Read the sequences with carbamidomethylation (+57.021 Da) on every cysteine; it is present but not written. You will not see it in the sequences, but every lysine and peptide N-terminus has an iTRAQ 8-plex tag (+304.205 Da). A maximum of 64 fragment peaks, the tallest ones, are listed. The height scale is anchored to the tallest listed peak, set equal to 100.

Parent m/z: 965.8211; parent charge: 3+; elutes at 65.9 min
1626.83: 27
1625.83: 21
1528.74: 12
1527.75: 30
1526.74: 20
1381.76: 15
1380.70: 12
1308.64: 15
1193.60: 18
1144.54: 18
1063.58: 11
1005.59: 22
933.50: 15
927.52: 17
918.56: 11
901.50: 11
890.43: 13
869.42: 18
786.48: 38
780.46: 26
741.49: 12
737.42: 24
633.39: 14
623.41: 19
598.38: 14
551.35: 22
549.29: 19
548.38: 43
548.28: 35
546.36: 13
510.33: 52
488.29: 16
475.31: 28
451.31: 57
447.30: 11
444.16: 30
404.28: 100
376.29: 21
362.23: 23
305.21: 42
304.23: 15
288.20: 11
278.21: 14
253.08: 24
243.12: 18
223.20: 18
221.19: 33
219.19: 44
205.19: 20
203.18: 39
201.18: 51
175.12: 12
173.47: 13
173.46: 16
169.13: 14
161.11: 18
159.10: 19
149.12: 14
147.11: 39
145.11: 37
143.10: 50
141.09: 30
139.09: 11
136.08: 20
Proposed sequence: AVASFFSSSCVPCADPVNFPK
Est. probability: 90%
Elemental formula: C116[13C]14H199N31[15N]2O37S2
Calculated monoisotopic mass: 2894.4556 Da
Error: -4.9 ppm
Bond coverage: 8 of 20
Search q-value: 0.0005
Neutral mass: 2894.441 Da
Residues the ladder does not order: A1-V2, S7-D15, P16-F19
Explained peaks: 451.31 = y1; 475.31 = b2; 546.36 = b3; 548.38 = y2; 633.39 = b4; 780.46 = b5; 927.52 = b6; 1005.59 = y6; 1526.74 = b12-H2O; 1527.75 = b12-H2O M+1

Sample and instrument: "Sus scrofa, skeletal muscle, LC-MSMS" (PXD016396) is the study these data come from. The biological material was derived from Sus scrofa domesticus. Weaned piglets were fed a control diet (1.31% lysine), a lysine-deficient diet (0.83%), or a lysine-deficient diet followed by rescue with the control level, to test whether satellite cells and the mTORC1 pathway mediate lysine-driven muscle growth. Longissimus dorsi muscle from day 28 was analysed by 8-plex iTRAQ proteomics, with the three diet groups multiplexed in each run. Experimental condition: run type: fraction series; strain: Duroc x Landrace x Large White crossbred; material: longissimus dorsi skeletal muscle; multiplexed diets: control (1.31% lysine), lysine deficiency (0.83% lysine), lysine rescue, pooled reference; fraction: 10. Proteolytic enzyme: trypsin. The mass spectrometer used was Orbitrap Fusion, with HCD as the fragmentation method.